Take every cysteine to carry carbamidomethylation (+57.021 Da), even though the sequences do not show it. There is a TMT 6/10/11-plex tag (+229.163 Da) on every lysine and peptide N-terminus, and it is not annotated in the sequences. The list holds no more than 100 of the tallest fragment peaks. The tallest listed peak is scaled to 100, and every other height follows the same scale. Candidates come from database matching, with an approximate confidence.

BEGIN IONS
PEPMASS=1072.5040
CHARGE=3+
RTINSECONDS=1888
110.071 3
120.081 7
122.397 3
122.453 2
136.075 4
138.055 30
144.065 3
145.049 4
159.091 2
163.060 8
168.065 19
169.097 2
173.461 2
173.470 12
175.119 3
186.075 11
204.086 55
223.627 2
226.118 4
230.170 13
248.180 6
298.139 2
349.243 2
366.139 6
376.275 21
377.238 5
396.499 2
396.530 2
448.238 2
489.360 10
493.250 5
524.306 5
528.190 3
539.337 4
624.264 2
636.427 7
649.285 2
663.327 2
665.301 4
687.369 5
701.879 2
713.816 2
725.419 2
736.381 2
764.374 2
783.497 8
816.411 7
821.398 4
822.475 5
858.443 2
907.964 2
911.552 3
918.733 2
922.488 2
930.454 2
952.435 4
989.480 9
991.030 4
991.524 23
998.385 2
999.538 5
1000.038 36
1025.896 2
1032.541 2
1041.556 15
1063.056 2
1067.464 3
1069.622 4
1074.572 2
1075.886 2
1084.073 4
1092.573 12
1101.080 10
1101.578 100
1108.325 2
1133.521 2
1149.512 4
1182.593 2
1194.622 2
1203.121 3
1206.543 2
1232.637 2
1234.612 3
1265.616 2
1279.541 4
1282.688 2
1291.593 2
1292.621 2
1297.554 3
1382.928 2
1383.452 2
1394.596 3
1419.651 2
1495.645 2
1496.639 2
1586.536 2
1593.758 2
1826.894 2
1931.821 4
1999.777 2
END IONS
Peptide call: FFYEN(+1216.42)GTQFFIK
Chance of being right: 0.90
Elemental formula: C139[13C]8H217N19[15N]2O58; Share of listed intensity explained: 59%; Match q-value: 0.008; Protein: 1,3-beta-glucanosyltransferase (CTHT_0068680, G0SH48); Protein positions: 12-23; Organism: Chaetomium thermophilum; Residues the ladder does not order: G6-T7
Marked peaks: {"imm. F": 120.081, "imm. Y": 136.075, "ox HexNAc fragment": 138.055, "ox HexNAc fragment": 144.065, "ox HexNAc-2H2O": 168.065, "ox HexNAc-H2O": 186.075, "ox HexNAc": 204.086, "tag ion": 230.170, "a1+": 349.243, "ox HexHexNAc": 366.139, "y1+": 376.275, "b1+": 377.238, "y2+": 489.360, "b2+": 524.306, "ox Hex2HexNAc": 528.190, "y3+": 636.427, "b3+": 687.369, "y4+": 783.497, "b4+": 816.411, "y5+": 911.552, "b5+": 930.454, "Y0++": 1000.038, "y7+": 1069.622, "Y1++": 1101.578, "Y2++": 1203.121}

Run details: Biological source: Thermochaetoides thermophila. Experimental condition: strain: CGMCC 3.17990; material: mycelium; medium: CCM medium; time: 3 days growth; temperature: 30, 50 and 55 °C mixed in one TMT set; fraction: 1. Protease: trypsin. Fragmentation by HCD; spectra measured on Q Exactive Plus.